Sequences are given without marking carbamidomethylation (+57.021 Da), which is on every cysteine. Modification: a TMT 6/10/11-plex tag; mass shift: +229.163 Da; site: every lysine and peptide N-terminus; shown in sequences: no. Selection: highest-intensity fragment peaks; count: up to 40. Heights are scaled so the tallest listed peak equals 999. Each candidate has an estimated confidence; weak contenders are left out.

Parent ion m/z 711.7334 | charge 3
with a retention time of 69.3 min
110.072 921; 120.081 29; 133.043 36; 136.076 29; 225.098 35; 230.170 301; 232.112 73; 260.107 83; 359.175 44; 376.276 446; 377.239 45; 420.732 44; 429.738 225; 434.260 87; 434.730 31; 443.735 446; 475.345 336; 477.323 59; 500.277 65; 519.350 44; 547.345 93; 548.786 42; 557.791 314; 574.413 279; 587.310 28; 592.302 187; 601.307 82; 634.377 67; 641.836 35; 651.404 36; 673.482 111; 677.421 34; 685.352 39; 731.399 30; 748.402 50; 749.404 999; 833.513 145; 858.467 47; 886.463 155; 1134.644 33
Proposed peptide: FGISDHIDSVCVVVK
ID confidence: confident
Modifications: only the fixed ones
Chemical formula: C90[13C]8H159N21[15N]2O27S
Error: +3.7 ppm
Share of listed intensity explained: 91%
Bond coverage: 14 of 14
Protein: Titin (Ttn, A2ASS6)
Protein's organism: Mus musculus
Neutral mass: 2132.178 Da
Peak labels:
- 749.40: b5
- 110.07: immonium H
- 376.28: y1
- 443.74: b6++
- 475.35: y2
- 557.79: b8++
- 230.17: intact tag
- 574.41: y3
- 592.30: b9-H2O++
- 886.46: b6
- 833.51: y5
- 673.48: y4
- 547.35: b3
- 434.26: b2
- 260.11: internal-VC
- 601.31: b9++
- 232.11: internal-VC-CO
- 634.38: b4
- 500.28: b7++
- 858.47: a6
- 377.24: b1
- 359.18: internal-VCV
- 519.35: a3
- 548.79: b8-H2O++
- 133.04: immonium C(cam)
- 641.84: b10-H2O++
- 1134.64: y8
- 434.73: b6-H2O++
- 731.40: b5-H2O
- 120.08: immonium F

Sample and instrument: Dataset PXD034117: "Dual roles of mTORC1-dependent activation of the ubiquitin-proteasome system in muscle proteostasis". Sample organism: Mus musculus. Protein digestion was performed with trypsin. Acquisition instrument: Q Exactive HF.